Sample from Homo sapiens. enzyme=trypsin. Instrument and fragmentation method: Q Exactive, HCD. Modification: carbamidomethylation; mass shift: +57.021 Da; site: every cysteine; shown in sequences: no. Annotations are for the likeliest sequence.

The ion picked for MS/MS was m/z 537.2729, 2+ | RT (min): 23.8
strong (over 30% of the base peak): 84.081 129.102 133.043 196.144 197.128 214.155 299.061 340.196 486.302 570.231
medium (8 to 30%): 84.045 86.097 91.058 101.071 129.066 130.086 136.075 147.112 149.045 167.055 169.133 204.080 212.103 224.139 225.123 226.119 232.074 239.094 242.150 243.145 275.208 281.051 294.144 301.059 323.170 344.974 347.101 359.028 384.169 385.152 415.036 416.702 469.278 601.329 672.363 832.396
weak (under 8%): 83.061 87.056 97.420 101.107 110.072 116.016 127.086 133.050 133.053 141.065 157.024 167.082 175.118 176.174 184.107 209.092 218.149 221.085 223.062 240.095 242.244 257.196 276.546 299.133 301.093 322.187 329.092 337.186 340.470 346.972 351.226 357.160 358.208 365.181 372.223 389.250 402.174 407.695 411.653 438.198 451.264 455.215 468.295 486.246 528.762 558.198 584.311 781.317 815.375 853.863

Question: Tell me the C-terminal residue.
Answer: Lysine [K].

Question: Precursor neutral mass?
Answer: Evaluating 2 × (m/z − 1.00728) gives 1072.531 Da.

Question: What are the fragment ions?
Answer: y(1) 147.112; y(2) 275.208; y(3) 389.250; y(4) 486.302; y(5) 601.329; y(6) 672.363; y(7) 832.396; y(7)²⁺ 416.702; b(2) 242.150; y(1)-H2O 129.102; y(1)-NH3 130.086; y(2)-H2O 257.196; y(3)-NH3 372.223; y(4)-H2O 468.295; y(4)-NH3 469.278; y(7)-NH3 815.375; y(7)-H2O²⁺ 407.695; b(2)-H2O 224.139; b(2)-NH3 225.123; b(3)-H2O 384.169; b(3)-NH3 385.152; b(5)-H2O 570.231; a(1) 101.071; a(2) 214.155; prec-NH3²⁺ 528.762; internal PNK 340.196; internal CAD 347.101; Q-NH3 immonium 84.045; K-NH3 immonium 84.081; L/I immonium 86.097; N immonium 87.056; K immonium 101.107; C(cam) immonium 133.043

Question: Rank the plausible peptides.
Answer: QICADPNKK
Confidence: confident
Other candidates: none